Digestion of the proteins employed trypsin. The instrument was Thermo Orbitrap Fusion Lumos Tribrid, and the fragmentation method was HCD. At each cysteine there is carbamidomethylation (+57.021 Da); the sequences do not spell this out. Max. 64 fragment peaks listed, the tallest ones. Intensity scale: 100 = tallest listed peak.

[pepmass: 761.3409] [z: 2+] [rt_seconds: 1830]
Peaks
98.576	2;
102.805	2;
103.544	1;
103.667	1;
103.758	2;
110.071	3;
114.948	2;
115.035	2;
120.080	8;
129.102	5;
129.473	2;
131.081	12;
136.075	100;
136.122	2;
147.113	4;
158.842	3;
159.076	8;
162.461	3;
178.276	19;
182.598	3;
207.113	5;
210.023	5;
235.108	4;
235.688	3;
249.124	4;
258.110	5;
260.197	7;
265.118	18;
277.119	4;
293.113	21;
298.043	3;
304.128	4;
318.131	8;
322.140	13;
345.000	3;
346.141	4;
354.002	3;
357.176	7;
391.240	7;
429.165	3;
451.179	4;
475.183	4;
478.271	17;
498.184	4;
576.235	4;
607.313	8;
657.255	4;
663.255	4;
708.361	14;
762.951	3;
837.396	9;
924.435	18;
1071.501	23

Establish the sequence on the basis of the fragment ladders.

The uncharged mass of the precursor at m/z 761.3409 (2+) is 1520.667 Da.

y fragments, read from the C-terminus, starting with one water and one proton (19.018):
y1 147.113: +128.095 = K
y2 260.197: +113.084 = L/I
y3 391.240: +131.043 = M
y4 478.271: +87.031 = S
y5 607.313: +129.042 = E
y6 708.361: +101.048 = T
y7 837.396: +129.035 = E
y8 924.435: +87.039 = S
y9 1071.501: +147.066 = F
What is left from the last y ion to MH+: 450.17 = residues left unassigned

Series: b; read from: N-terminus; start: a proton (1.007):
b2 159.076: +158.069 = a gap that may be A + S, or G + T (this step gives no order)
b3 322.140: +163.064 = Y
b4 451.179: +129.039 = E

That gives <158.069>YEFSETESMLK; these steps do not settle the rest. I and L are not distinguished.

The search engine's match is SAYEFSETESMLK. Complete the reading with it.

158.069 = SA (calculated 158.069)
Its calculated mass is 1520.670 Da, and the precursor gives 1520.667.

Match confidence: 0.99
Ions assigned:
imm. F 120.080
y1-H2O 129.102
a2 131.081
imm. Y 136.075
y1 147.113
b2 159.076
int AY-CO 207.113
int AY 235.108
int EF-CO 249.124
y2 260.197
int YE-CO 265.118
int EF 277.119
int YE 293.113
b3-H2O 304.128
int SET 318.131
b3 322.140
y3 391.240
b4 451.179
y4 478.271
y5 607.313
y6 708.361
y7 837.396
y8 924.435
y9 1071.501